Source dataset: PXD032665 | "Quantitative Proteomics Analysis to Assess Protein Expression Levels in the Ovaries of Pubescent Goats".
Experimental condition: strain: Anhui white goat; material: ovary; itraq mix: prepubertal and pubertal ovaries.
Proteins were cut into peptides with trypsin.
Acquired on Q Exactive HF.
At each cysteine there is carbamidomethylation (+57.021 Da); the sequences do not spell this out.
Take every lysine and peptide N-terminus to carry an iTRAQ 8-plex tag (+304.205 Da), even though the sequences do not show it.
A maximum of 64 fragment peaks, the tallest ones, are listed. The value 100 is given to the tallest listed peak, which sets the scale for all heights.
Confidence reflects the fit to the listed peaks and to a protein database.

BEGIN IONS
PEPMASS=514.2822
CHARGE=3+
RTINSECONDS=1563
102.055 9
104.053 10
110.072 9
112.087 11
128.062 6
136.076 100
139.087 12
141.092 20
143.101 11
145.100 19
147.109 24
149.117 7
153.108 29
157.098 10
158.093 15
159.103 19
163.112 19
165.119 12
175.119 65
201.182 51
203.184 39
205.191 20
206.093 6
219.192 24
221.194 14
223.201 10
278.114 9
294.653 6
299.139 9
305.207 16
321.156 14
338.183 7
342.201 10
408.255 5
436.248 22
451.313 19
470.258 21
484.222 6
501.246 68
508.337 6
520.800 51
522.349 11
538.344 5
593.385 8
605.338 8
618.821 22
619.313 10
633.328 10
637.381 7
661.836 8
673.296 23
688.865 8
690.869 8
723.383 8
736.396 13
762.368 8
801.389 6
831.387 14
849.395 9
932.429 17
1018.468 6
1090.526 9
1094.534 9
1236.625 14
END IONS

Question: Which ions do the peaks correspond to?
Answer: y1 (175.119), y2 (338.183), y3 (501.246), y5 (673.296), b4^2 (520.800), y1-NH3 (158.093), y2-NH3 (321.156), y3-NH3 (484.222), a1 (408.255), M immonium (104.053), R-NH3 immonium (112.087), Y immonium (136.076)

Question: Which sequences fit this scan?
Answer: MKGDYYR [99%]

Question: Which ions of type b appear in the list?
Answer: b4.

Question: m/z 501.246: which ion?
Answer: Ion y3 is the peak at m/z 501.246: the last 3 residues (YYR), charge 1+.